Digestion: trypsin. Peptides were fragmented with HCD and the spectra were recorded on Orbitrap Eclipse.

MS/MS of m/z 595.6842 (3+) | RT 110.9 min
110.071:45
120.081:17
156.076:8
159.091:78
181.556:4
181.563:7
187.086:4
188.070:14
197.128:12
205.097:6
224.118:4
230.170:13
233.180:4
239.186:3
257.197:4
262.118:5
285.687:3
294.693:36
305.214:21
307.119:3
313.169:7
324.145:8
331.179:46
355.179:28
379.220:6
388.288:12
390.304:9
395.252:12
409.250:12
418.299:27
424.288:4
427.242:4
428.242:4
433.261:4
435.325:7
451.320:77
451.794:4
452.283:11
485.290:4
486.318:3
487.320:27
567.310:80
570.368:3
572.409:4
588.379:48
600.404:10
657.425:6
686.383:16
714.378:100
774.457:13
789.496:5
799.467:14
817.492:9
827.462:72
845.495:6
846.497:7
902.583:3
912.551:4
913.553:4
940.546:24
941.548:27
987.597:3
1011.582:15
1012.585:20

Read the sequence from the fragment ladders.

Since the precursor at m/z 595.6842 has charge 3+, its neutral mass is 1784.031 Da.

y series from the C-terminal end, starting value H2O + H+ (19.018):
y1 451.320: +432.302 = K(+304.21)
y2 588.379: +137.059 = H
y3 774.457: +186.078 = W
y4 845.495: +71.038 = A
Beyond the last y ion, up to the whole peptide (MH+): 939.54 = unidentified residues

b ladder, starting at 1.007 for a proton, read from the N-terminus:
b1 452.283: +451.276 = F with the terminal +304.21
b2 567.310: +115.027 = D
b3 714.378: +147.068 = F
b4 827.462: +113.084 = L/I
b5 940.546: +113.084 = L/I
b6 1011.582: +71.036 = A
MH+ less water exceeds the last b ion by 755.45, corresponding to unidentified residues

Match: [TMTpro]-FDFLLAWHK[TMTpro], calculated mass 1784.027 Da. Note that the steps do not separate L from I.

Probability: 99%
Matched peaks: y1 at 451.32 | y2 at 588.38 | y2++ at 294.69 | y3 at 774.46 | y4 at 845.50 | b1 at 452.28 | b2 at 567.31 | b3 at 714.38 | b4 at 827.46 | b5 at 940.55 | b6 at 1011.58 | y2-H2O at 570.37 | y3-NH3++ at 379.22 | y5-NH3 at 941.55 | a1 at 424.29 | a3 at 686.38 | a4 at 799.47 | a5 at 912.55 | internal WH at 324.15 | H immonium at 110.07 | F immonium at 120.08 | W immonium at 159.09 | intact tag at 305.21 | a5 M+1 at 913.55